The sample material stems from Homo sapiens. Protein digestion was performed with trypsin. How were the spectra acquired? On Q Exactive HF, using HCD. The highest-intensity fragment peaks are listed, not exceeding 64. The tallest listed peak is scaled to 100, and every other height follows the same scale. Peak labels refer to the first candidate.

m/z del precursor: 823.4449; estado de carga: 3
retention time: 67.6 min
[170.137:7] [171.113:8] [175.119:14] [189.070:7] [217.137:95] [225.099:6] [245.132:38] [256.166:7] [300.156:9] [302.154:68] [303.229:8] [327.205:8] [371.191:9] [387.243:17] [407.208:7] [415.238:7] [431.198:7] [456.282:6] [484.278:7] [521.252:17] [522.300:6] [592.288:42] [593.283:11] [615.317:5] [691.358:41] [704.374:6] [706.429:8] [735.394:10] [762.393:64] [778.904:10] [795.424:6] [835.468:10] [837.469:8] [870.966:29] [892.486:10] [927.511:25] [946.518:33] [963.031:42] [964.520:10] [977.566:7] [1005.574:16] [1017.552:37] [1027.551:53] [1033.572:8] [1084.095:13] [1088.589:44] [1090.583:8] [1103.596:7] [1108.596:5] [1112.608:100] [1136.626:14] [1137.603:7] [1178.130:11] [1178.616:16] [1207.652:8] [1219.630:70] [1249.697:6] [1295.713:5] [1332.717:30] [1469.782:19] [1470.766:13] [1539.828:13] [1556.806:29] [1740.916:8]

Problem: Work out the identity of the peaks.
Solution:
| m/z | ion |
|---|---|
| 1112.608 | y20++ |
| 217.137 | a2 |
| 1219.630 | y11 |
| 302.154 | b3 |
| 762.393 | y7 |
| 1027.551 | y18++ |
| 1088.589 | y10 |
| 963.031 | y17++ |
| 592.288 | y5 |
| 691.358 | y6 |
| 245.132 | b2 |
| 1017.552 | y9 |
| 946.518 | y8 |
| 1332.717 | y12 |
| 870.966 | y15++ |
| 1556.806 | y14 |
| 927.511 | y16++ |
| 1469.782 | y13 |
| 387.243 | a4 |
| 521.252 | y4 |
| 1136.626 | b10 |
| 175.119 | y1 |
| 1084.095 | y19++ |
| 1178.130 | y21++ |
| 735.394 | y13++ |
| 778.904 | y14++ |
| 371.191 | GLEA internal |
| 300.156 | GLE internal |
| 171.113 | GL internal |
| 1740.916 | y15 |
| 327.205 | AAK(+56.03) internal |
| 415.238 | b4 |
| 431.198 | MGLE internal |
| 189.070 | MG internal |
| 407.208 | y3 |
| 1103.596 | y20-H2O++ |
| 256.166 | AK(+56.03) internal |
| 456.282 | ALK(+56.03)S internal |
| 225.099 | SH internal |
| 1249.697 | b11 |
| 615.317 | b6 |

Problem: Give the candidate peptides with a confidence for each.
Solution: LMGLEALK(+56.03)SHIMAAK(+56.03)AVANTMR (prob. 90%)

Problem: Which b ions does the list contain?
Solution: b2, b3, b4, b6, b10 and b11.

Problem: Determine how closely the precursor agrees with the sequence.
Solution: +0.6 ppm, based on a calculated m/z of 823.4444.

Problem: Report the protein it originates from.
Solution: T-complex protein 1 subunit epsilon (CCT5, P48643), residues 28 to 49.

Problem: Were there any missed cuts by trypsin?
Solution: Missed sites: 0.